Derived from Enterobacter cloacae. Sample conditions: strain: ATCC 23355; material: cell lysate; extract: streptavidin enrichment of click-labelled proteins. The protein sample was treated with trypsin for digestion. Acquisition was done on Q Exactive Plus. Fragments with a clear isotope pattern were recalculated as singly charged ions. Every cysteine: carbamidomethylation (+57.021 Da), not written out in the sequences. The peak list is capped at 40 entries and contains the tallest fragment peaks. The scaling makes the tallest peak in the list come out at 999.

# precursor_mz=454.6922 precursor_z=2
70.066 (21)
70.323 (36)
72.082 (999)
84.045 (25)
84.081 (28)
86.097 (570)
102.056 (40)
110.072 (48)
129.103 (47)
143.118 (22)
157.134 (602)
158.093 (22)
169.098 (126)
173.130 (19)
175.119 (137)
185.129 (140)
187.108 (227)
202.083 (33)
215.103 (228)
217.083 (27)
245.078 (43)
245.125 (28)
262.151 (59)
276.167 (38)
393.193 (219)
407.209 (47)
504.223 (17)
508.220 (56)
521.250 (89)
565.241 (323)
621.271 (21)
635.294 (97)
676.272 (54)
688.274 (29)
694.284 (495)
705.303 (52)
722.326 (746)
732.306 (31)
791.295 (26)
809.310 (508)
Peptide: VDEGDMSR, probability 0.99
Mods: none; Theoretical neutral mass: 907.3705 Da; Cleavages seen: 7 of 7; Taxon: Enterobacter cloacae; Order not fixed by the main ion series: none
Assignments:
70.066 (21) = ?
70.323 (36) = ?
72.082 (999) = imm V
84.045 (25) = imm E-H2O
84.081 (28) = ?
86.097 (570) = ?
102.056 (40) = imm E
110.072 (48) = ?
129.103 (47) = ?
143.118 (22) = ?
157.134 (602) = ?
158.093 (22) = y1-NH3
169.098 (126) = ?
173.130 (19) = ?
175.119 (137) = y1
185.129 (140) = ?
187.108 (227) = a2
202.083 (33) = ?
215.103 (228) = b2
217.083 (27) = int(DE-CO)
245.078 (43) = int(DE)
245.125 (28) = y2-NH3
262.151 (59) = y2
276.167 (38) = ?
393.193 (219) = y3
407.209 (47) = ?
504.223 (17) = ?
508.220 (56) = y4
521.250 (89) = ?
565.241 (323) = y5
621.271 (21) = ?
635.294 (97) = ?
676.272 (54) = y6-H2O
688.274 (29) = ?
694.284 (495) = y6
705.303 (52) = ?
722.326 (746) = ?
732.306 (31) = ?
791.295 (26) = y7-H2O
809.310 (508) = y7